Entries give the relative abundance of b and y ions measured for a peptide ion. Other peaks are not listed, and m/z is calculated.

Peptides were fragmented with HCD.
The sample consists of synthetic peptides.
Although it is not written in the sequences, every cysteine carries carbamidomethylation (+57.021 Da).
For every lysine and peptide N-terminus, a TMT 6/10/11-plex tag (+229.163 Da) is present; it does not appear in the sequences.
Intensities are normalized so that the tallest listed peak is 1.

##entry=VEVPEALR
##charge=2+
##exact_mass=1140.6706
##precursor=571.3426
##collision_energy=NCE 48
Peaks
175.119	1.000 <y1>;
288.203	0.080 <y2>;
329.239	0.320 <b1>;
359.240	0.320 <y3>;
458.281	0.960 <b2>;
488.283	0.020 <y4>;
585.336	0.150 <y5>;
654.402	0.030 <b4>;
684.404	0.140 <y6>;
783.445	0.160 <b5>;
813.446	0.040 <y7>;
854.482	0.030 <b6>
END

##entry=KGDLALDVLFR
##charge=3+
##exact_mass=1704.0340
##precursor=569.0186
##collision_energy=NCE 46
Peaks
175.119	0.440 <y1>;
294.218	0.030 <b1^2+>;
322.187	0.070 <y2>;
322.728	0.020 <b2^2+>;
380.242	0.960 <b3^2+>;
435.271	0.070 <y3>;
436.784	0.180 <b4^2+>;
472.302	0.310 <b5^2+>;
528.845	0.120 <b6^2+>;
534.340	0.530 <y4>;
586.358	1.000 <b7^2+>;
635.892	0.030 <b8^2+>;
649.367	0.080 <y5>;
759.477	0.080 <b3>;
762.451	0.040 <y6>;
765.968	0.010 <b10^2+>;
833.488	0.060 <y7>;
872.561	0.020 <b4>;
943.598	0.030 <b5>;
946.572	0.150 <y8>;
1061.599	0.010 <y9>;
1118.620	0.050 <y10>;
1171.709	0.060 <b7>
END

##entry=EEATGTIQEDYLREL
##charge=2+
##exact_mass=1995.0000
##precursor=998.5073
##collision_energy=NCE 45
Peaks
132.102	0.050 <y1>;
359.213	0.890 <b1>;
417.246	0.250 <y3>;
488.255	1.000 <b2>;
530.330	0.090 <y4>;
559.292	0.460 <b3>;
660.340	0.330 <b4>;
693.393	0.690 <y5>;
717.362	0.460 <b5>;
808.420	0.100 <y6>;
818.409	0.570 <b6>;
819.404	0.110 <y14^2+>;
931.493	0.070 <b7>;
1059.552	0.030 <b8>;
1065.521	0.040 <y8>;
1303.621	0.070 <b10>
END

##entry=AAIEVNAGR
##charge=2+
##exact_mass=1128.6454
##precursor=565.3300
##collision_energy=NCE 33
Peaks
175.119	0.430 <y1>;
232.140	0.020 <y2>;
301.207	0.430 <b1>;
303.178	0.070 <y3>;
372.244	0.390 <b2>;
417.220	0.080 <y4>;
485.328	0.410 <b3>;
516.289	0.520 <y5>;
614.371	1.000 <b4>;
645.331	0.230 <y6>;
713.440	0.410 <b5>;
758.416	0.270 <y7>;
827.482	0.390 <b6>;
829.453	0.580 <y8>;
898.520	0.210 <b7>;
955.541	0.260 <b8>
END